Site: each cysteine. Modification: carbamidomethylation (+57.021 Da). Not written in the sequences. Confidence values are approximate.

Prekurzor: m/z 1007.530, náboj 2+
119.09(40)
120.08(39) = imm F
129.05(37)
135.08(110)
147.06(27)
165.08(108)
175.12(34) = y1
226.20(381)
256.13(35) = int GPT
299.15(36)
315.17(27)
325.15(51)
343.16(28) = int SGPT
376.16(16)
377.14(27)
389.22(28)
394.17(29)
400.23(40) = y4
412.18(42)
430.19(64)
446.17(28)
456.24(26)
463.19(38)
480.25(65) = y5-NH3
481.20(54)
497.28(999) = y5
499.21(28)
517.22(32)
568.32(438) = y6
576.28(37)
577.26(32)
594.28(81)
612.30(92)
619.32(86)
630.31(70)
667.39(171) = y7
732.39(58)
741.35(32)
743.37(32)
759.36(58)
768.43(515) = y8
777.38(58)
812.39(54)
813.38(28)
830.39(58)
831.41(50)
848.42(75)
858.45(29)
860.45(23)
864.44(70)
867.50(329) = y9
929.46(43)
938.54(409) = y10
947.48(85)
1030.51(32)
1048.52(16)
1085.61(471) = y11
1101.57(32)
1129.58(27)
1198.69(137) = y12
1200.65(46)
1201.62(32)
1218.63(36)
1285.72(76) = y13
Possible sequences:
- [+43.0058]-AGKSSGPTSLFAVTVAPPGAR, probability 90%
Modified residues: carbamylation on the N-terminus | Chemical formula: C88H144N26O28 | Calculated mass: 2013.0643 Da | Intensity explained: 59% | Bonds covered: 11 of 20 | Source protein: Heterogeneous nuclear ribonucleoprotein U (HNRNPU, Q00839) | Residues: 184-204 | Organism: Homo sapiens | Measured neutral mass: 2013.045 Da | Order taken from the database: A1-T8, P18-A20

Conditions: The specimen is from Homo sapiens. The sample: material: UPS1 protein standard spike-in; dose: 600 fmol UPS1; method: Q Exactive shotgun LC-MS/MS. Fragmented using HCD.